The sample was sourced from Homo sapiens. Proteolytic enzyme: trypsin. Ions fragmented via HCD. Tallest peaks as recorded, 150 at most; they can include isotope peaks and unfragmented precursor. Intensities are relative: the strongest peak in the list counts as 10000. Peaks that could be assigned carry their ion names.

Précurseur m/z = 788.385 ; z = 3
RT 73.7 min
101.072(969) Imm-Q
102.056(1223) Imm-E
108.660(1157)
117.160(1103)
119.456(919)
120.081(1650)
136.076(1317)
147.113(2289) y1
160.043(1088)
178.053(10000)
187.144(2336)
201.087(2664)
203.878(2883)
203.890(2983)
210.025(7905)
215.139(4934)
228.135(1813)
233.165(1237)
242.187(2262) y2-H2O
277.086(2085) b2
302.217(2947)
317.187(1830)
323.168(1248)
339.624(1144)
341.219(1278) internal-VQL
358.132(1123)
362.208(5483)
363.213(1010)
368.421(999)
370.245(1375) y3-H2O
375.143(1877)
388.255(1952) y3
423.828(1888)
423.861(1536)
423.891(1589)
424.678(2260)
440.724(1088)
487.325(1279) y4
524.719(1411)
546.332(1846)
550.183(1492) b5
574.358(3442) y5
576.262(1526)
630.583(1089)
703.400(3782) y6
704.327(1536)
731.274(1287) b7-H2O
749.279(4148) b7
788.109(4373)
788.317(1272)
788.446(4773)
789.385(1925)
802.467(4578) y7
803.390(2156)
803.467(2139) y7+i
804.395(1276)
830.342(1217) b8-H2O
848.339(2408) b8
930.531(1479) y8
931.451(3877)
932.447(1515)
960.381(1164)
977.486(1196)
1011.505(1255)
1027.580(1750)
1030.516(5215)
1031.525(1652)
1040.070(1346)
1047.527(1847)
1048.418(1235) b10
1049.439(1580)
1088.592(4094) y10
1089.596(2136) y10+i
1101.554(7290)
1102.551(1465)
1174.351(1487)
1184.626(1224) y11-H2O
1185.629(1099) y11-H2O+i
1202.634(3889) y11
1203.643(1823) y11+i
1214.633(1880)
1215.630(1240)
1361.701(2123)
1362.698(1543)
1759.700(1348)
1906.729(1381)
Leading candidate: M[+15.9949]ESADQAVAELNGTQVESVQLK
Match confidence: 0.99
Lower-ranked matches: n/a
Modified residues: oxidation on M1
Monoisotopic mass: 2362.1322 Da
Bond coverage: 14 of 21
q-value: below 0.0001
Stretches of unproven order: M1-E2, S3-D5, Q6-A7, A9-E10, G13-T14, Q20-L21